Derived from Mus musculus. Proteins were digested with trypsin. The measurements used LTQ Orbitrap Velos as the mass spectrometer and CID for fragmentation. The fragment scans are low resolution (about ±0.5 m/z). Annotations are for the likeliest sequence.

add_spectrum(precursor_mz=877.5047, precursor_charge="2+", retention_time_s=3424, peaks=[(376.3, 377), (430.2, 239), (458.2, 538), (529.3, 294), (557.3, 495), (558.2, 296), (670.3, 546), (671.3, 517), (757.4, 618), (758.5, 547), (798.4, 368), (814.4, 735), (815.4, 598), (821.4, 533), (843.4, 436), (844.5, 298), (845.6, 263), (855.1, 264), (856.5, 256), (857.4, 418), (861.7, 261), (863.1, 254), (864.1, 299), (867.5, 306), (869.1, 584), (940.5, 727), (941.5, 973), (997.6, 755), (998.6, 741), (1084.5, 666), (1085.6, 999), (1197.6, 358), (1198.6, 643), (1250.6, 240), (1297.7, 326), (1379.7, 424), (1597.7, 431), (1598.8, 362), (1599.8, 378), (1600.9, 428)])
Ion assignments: {"y1": 376.3, "a1": 430.2, "b1": 458.2, "a2": 529.3, "b2": 557.3, "b3": 670.3, "b4": 757.4, "b5": 814.4, "y5": 843.4, "y5 13C": 844.5, "y6": 940.5, "y7": 997.6, "y8": 1084.5, "y9": 1197.6}
Proposed sequence: (+229.16)-C(+125.05)VLSGPPQLEK(+229.16) [near certain]
Chemical formula: C73[13C]8H134N16[15N]2O22S | Calculated mass: 1752.9850 Da | Share of listed intensity explained: 38% | Taxon: Mus musculus | Neutral mass: 1752.995 Da | Residues whose order the peaks leave open: P7-E10